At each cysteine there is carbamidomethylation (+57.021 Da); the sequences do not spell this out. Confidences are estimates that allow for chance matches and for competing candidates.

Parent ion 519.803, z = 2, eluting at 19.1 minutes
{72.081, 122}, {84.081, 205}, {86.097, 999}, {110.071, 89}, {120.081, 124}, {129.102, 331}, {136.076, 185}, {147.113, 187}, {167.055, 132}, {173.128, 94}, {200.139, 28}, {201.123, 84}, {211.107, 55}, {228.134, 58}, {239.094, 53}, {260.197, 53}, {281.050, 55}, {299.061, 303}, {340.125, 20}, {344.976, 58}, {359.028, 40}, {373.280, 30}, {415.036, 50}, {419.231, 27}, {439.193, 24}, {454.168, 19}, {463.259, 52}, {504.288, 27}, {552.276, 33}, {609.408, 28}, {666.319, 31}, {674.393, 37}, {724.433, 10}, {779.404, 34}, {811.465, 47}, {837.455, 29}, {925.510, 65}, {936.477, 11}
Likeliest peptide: INSDHVLLK (confidence 85%); or LNSDHVLLK (confidence 10%)
I/L variants: identical fragment masses.
Theoretical neutral mass: 1037.5869 Da
Intensity explained: 65%
Neutral mass: 1037.591 Da
What each peak is, assuming the first: imm L/I = 86.097 | y1-H2O = 129.102 | imm K-NH3 = 84.081 | y1 = 147.113 | imm V = 72.081 | imm H = 110.071 | y8 = 925.510 | b2 = 228.134 | b2-NH3 = 211.107 | y2 = 260.197 | y8++ = 463.259 | y7 = 811.465 | b7 = 779.404 | b6 = 666.319 | y3 = 373.280 | a2 = 200.139 | y5 = 609.408 | int SDHV = 439.193 | int SDH = 340.125 | int NSDH = 454.168 | y6 = 724.433

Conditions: The protein sample was treated with trypsin for digestion. Note that the instrument was Q Exactive HF.